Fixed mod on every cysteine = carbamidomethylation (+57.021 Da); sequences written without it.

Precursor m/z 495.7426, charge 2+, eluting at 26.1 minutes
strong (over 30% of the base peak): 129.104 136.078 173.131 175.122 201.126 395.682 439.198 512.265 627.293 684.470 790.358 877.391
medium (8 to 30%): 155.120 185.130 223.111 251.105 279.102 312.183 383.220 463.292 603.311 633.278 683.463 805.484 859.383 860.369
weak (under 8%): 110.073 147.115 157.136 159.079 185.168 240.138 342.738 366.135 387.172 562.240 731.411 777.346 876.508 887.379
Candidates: {"LSYDEAHR": "secure, 99%"}
Precursor mass error: +14.1 ppm | Backbone bonds with an ion: 7 of 7 | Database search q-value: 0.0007 | Taxon: Carnobacterium maltaromaticum | Order not shown by the fragments: none
What each peak is: y6 (790.358), y7 (877.391), y5 (627.293), immonium Y (136.078), a2 (173.131), b2 (201.126), y4 (512.265), y6(2+) (395.682), y7(2+) (439.198), y1 (175.122), internal SY-CO (223.111), y3 (383.220), y7-NH3 (860.369), y7-H2O (859.383), y2 (312.183), internal SY (251.105), internal YD (279.102), immonium H (110.073), internal SYD (366.135), y6-NH3(2+) (387.172)

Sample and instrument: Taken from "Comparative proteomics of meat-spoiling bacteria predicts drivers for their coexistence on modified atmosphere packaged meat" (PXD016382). Experimental condition: material: bacterial cells; medium: meat simulation medium; time: exponential growth phase. Protease used: trypsin. Acquisition details: instrument Q Exactive HF-X, fragmentation HCD.